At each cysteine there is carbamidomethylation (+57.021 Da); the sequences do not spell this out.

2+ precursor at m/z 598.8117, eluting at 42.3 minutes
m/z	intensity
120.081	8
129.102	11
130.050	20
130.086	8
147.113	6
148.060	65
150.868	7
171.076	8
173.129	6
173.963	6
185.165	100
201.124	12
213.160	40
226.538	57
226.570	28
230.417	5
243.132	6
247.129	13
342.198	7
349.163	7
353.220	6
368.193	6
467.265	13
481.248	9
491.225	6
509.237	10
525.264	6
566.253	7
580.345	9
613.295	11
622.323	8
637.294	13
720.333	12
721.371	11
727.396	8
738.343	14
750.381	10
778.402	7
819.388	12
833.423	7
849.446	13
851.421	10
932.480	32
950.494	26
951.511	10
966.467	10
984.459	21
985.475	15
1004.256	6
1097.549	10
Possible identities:
- VLEELHGATVE: 99%
PTMs: none | Formula: C52H85N13O19 | Calculated monoisotopic mass: 1195.6085 Da | Mass error: +0.3 ppm | Protein match: S-methyl-5'-thioadenosine phosphorylase (FOMPIDRAFT_1163698, S8E3Q6) | Termini: one end was not made by the enzyme | Order taken from the database: E4-L5, H6-G7
Matched peaks: 185.165 (a2) | 148.060 (y1) | 213.160 (b2) | 932.480 (b9-H2O) | 950.494 (b9) | 984.459 (y9) | 130.050 (y1-H2O) | 247.129 (y2) | 849.446 (b8) | 201.124 (internal TV) | 613.295 (y6) | 966.467 (y9-H2O) | 1097.549 (y10) | 509.237 (internal EELH) | 342.198 (b3) | 778.402 (b7) | 243.132 (internal LE) | 173.129 (internal TV-CO)

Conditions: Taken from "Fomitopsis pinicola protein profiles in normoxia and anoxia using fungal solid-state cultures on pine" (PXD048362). The sample analysed here came from Fomitopsis pinicola. Enzyme: trypsin. Mass spectrometer: Orbitrap Exploris 480.